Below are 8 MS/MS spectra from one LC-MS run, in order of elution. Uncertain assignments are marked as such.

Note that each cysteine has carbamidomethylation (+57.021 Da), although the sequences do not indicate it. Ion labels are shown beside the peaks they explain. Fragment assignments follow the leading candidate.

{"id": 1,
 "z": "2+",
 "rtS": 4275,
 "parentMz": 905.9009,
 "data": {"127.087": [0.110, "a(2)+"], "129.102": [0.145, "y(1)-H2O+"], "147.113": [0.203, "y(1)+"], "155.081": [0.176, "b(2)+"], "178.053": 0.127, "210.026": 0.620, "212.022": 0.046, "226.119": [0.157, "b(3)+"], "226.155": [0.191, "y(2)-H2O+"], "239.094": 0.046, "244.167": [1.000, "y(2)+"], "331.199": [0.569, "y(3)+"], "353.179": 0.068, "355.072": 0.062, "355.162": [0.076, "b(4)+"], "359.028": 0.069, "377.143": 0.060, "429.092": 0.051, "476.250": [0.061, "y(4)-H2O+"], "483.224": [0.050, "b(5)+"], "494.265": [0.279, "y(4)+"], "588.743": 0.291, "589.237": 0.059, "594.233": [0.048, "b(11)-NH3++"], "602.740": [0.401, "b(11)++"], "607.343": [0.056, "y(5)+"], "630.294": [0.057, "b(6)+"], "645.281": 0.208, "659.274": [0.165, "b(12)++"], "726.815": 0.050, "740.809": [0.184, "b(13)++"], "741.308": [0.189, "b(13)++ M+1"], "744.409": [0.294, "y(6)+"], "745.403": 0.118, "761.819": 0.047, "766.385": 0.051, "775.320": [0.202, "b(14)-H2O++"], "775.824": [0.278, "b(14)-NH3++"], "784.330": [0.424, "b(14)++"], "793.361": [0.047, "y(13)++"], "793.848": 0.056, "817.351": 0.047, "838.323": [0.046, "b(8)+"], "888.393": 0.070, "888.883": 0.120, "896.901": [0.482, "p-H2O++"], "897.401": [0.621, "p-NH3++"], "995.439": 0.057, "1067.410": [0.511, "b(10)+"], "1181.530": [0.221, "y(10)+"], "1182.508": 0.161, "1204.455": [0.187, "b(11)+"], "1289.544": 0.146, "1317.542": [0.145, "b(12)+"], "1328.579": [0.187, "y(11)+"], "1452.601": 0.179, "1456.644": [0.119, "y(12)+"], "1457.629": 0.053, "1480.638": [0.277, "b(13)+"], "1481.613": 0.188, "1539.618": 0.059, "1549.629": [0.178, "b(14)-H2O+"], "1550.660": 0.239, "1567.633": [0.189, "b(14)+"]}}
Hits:
#1 GPAEQFGENDHIYSPK + a sodium ion in place of a proton (+21.982 Da) (site open): 0.70
#2 PGAEQFGENDHIYSPK, carrying a sodium ion in place of a proton (+21.982 Da) at an undetermined site: 0.20

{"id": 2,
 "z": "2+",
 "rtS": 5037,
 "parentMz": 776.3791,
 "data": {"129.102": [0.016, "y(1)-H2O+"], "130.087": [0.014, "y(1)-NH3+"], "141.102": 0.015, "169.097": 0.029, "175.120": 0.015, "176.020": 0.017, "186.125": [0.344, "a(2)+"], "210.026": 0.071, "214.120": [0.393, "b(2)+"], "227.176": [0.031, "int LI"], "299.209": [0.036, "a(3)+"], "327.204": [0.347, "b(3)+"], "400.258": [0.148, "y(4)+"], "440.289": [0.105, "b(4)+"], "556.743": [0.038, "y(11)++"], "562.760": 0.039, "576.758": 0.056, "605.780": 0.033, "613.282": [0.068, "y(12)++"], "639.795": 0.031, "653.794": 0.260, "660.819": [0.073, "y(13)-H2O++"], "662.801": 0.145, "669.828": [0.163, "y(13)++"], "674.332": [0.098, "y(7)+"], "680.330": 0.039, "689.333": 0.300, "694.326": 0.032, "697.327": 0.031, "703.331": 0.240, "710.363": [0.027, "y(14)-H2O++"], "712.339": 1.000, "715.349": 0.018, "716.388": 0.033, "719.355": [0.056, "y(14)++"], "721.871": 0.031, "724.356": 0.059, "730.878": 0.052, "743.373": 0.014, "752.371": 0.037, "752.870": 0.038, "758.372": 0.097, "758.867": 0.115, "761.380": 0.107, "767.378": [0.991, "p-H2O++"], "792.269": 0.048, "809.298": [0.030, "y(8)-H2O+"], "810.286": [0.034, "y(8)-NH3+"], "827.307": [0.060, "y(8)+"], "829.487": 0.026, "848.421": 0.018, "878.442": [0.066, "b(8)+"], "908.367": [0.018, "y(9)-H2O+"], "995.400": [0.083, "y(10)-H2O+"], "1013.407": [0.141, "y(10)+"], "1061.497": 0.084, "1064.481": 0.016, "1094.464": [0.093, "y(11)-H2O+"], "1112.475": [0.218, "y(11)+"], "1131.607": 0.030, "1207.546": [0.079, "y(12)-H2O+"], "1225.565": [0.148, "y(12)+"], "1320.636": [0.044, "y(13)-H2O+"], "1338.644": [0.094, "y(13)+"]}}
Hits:
#1 NVLIVSVDGGCPGVK + a calcium ion in place of two protons (+37.947 Da) (site open): 0.90

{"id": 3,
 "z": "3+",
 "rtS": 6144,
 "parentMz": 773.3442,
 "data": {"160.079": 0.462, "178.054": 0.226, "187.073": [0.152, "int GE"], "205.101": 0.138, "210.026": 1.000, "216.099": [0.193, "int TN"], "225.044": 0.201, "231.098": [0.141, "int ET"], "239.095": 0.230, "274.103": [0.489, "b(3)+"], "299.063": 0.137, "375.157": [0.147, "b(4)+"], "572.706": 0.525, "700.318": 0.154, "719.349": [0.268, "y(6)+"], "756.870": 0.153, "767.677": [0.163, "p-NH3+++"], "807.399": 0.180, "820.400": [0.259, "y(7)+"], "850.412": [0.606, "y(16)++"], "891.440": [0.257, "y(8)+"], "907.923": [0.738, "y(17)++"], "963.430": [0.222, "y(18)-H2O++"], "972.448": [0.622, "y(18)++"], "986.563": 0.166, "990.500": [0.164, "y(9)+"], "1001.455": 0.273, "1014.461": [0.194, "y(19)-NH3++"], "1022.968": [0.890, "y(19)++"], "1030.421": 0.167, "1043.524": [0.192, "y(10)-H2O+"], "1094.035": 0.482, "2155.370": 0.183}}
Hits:
#1 SGETEDSTIADLAVATNCGQIK with a calcium ion in place of two protons (+37.947 Da) (unlocalised): 0.40

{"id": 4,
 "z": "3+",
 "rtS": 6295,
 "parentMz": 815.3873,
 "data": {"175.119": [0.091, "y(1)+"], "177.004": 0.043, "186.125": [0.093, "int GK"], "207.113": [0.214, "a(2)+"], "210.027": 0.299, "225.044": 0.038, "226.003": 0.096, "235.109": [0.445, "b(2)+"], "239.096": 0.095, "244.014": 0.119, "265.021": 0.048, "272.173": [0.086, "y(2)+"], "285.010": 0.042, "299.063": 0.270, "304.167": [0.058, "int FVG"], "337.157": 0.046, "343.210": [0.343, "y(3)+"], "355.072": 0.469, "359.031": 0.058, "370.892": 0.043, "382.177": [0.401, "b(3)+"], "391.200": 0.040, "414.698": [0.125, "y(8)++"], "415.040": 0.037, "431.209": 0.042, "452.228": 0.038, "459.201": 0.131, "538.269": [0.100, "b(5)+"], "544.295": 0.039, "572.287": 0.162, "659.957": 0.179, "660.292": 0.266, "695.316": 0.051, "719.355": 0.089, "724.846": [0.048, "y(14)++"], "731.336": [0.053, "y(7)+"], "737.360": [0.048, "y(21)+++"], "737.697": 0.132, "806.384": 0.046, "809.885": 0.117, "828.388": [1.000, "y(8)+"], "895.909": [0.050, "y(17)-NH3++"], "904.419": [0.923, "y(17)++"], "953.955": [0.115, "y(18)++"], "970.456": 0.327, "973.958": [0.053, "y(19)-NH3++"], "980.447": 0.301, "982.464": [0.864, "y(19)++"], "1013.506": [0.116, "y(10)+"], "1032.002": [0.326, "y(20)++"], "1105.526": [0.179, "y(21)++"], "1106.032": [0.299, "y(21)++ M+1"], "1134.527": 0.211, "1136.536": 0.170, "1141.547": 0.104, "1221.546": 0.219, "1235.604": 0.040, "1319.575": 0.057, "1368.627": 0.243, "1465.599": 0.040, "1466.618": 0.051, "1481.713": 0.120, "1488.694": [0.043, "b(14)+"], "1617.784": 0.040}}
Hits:
#1 YAFVGVPFDEGNIGKPGSEDAPR, carrying a sodium ion in place of a proton (+21.982 Da) at an undetermined site: 0.90

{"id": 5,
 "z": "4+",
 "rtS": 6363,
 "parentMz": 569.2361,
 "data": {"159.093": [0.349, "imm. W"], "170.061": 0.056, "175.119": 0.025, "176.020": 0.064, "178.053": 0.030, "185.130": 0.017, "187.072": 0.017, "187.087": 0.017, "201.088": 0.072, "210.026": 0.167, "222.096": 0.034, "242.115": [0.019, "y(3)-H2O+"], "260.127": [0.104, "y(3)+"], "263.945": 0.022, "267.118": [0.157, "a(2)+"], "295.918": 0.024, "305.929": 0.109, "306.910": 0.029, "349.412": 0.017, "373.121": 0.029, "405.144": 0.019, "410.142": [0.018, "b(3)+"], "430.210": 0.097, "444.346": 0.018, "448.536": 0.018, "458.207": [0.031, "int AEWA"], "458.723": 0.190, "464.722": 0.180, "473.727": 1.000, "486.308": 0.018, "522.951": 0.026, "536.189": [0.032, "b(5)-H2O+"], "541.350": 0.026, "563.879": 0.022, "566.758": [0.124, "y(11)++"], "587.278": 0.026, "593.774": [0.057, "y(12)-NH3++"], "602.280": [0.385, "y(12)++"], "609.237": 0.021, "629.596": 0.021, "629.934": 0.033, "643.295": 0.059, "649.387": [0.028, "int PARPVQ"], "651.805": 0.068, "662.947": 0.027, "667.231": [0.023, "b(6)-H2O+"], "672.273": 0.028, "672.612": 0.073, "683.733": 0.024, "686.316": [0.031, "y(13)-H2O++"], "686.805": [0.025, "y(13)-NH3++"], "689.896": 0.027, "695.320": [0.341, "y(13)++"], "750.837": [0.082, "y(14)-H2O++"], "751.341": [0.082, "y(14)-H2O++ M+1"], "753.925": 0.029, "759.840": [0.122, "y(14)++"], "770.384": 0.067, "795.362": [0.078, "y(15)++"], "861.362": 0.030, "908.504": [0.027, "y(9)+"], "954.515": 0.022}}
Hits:
#1 MYDGSMAEWAADPARPVQPGS with a calcium ion in place of two protons (+37.947 Da) (unlocalised): 0.40

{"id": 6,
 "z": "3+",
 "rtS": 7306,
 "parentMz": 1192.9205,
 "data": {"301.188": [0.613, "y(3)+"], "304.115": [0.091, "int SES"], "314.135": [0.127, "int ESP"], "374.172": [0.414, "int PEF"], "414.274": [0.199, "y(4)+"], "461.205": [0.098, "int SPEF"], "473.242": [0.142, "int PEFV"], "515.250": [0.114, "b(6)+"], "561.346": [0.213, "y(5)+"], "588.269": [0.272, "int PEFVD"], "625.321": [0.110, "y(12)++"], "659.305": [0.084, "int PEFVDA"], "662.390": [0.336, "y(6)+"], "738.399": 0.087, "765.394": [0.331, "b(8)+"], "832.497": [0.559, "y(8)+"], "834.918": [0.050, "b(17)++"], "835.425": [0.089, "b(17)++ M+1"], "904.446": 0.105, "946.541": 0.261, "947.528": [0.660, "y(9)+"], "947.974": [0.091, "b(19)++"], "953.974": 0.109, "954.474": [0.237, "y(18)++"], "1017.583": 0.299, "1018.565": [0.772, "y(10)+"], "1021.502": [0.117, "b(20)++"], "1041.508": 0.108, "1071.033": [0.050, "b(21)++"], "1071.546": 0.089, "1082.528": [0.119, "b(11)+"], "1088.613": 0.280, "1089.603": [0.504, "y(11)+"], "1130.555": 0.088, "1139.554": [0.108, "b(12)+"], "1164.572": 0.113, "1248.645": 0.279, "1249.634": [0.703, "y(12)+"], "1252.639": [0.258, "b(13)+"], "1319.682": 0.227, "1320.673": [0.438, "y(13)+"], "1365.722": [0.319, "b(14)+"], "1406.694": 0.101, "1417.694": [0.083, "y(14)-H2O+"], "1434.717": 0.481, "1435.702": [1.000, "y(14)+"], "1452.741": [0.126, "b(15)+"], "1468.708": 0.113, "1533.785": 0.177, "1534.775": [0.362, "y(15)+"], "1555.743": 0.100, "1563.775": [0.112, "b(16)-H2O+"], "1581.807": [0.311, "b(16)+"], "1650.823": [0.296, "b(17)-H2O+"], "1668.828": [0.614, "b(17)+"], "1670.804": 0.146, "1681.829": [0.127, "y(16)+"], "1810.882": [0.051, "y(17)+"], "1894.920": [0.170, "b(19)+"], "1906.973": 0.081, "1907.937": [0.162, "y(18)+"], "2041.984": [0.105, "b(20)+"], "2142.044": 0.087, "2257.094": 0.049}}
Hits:
#1 LSGADAIHPGYGLLSESPEFVDACAAN(deam)GITFIGPK selected as M+1: 0.90

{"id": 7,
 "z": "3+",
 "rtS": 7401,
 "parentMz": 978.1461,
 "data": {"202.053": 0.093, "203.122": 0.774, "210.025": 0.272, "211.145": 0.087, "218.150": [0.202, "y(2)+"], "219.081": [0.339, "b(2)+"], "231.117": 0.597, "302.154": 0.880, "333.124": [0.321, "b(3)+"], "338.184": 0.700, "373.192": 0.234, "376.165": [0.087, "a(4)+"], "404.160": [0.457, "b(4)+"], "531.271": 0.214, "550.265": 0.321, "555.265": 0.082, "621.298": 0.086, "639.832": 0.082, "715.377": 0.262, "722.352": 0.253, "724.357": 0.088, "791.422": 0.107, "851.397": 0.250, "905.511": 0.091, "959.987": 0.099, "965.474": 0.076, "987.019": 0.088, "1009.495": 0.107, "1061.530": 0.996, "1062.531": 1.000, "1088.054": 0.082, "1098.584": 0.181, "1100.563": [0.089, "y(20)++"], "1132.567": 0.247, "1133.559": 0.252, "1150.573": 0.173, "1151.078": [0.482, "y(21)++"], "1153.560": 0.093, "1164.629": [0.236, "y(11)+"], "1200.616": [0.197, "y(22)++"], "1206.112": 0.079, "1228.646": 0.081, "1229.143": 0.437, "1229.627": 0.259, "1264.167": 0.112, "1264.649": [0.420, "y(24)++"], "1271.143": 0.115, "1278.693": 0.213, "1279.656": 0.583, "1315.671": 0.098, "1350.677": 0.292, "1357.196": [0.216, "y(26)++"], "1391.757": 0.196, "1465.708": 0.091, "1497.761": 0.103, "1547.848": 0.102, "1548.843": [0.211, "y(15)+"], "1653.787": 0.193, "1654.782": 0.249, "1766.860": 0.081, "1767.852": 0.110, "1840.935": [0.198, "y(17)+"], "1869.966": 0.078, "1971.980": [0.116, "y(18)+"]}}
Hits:
#1 AM(ox)NAAGVTEVMYEGVN(deam)IGDKDFSALIAK selected as M+1: 0.90

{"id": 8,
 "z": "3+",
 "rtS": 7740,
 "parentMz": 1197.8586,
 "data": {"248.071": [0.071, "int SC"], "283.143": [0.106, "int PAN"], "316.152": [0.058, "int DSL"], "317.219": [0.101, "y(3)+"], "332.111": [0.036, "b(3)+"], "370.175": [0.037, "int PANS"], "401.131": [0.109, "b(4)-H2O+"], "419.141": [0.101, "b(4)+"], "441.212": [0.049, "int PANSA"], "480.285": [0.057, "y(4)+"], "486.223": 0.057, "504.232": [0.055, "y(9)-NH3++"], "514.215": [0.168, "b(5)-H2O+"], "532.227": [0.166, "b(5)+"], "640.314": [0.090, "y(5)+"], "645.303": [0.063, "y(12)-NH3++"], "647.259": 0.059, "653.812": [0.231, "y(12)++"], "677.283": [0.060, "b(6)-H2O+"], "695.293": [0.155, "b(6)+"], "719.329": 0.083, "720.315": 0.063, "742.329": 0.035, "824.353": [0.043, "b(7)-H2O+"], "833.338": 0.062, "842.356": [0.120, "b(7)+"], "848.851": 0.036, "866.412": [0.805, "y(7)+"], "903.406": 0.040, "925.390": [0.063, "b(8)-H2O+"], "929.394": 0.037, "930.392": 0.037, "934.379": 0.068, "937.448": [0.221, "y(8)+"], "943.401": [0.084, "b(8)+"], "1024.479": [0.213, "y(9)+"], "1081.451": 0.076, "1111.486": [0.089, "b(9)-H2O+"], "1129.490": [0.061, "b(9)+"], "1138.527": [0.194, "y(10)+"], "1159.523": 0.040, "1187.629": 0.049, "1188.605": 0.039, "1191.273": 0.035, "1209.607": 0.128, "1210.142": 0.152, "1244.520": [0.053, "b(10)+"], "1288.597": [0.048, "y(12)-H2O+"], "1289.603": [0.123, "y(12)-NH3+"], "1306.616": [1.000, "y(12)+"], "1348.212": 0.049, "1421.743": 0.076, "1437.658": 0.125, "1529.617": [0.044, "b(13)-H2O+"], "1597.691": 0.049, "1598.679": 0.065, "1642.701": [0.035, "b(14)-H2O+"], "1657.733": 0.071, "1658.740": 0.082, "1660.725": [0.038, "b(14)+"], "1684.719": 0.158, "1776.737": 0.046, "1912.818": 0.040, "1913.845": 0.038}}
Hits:
#1 DTDSLYFTWDTDSIDISCM(ox)PANSAPECYGLK selected as M+3: 0.75
#2 DTDSLYFTW(ox)DTDSIDISCMPANSAPECYGLK selected as M+3: 0.15

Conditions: The proteins were cleaved with trypsin. Spectra were acquired on Q Exactive.